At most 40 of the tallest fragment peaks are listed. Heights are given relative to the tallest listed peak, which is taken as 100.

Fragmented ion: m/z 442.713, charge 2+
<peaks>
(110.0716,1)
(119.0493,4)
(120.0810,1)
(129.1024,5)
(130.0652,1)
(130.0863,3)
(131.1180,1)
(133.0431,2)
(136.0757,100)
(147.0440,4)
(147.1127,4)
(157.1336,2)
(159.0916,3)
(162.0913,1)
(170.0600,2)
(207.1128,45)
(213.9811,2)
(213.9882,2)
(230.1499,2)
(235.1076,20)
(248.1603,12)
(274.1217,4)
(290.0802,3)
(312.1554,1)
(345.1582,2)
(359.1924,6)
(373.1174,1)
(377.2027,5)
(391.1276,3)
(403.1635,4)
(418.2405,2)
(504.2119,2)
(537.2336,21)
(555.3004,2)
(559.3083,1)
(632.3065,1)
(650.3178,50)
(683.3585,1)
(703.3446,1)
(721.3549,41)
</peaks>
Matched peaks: 147.1127: y1 +K; 248.1603: y2 +T; 377.2027: y3 +Q[+0.9840]; 537.2336: y4 +C[+57.0215]; 650.3178: y5 +L; 721.3549: y6 +A; 235.1076: b2 +YA; 129.1024: y1-H2O; 130.0863: y1-NH3; 230.1499: y2-H2O; 359.1924: y3-H2O; 632.3065: y5-H2O; 703.3446: y6-H2O; 207.1128: a2; 274.1217: internal-LC[+57.0215]; 290.0802: internal-C[+57.0215]Q[+0.9840]; 345.1582: internal-ALC[+57.0215]; 373.1174: internal-C[+57.0215]Q[+0.9840]T-H2O; 391.1276: internal-C[+57.0215]Q[+0.9840]T; 403.1635: internal-LC[+57.0215]Q[+0.9840]; 504.2119: internal-LC[+57.0215]Q[+0.9840]T; 133.0431: imm(C(cam)); 136.0757: imm(Y)
Best match: YALC[+57.0215]Q[+0.9840]TK, 0.99
PTMs: carbamidomethylation on C4 and deamidation on Q5 | Molecular formula: C38H61N9O13S | Calculated monoisotopic mass: 883.4110 Da | Intensity explained: 91% | Bonds covered: 6 of 6 | Neutral mass: 883.411 Da | Order not fixed by the main ion series: none

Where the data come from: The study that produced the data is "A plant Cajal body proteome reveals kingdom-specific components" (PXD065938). The biological source of the sample is Nicotiana benthamiana. Recorded for this sample: material: leaf; extract: streptavidin-enriched biotinylated proteins; treatment: biotin labelling; method: Q Exactive HF, top7; pooled peak list. Digestion of the proteins employed trypsin. Fragment peaks have been charge-reduced to 1+ wherever their charge could be determined.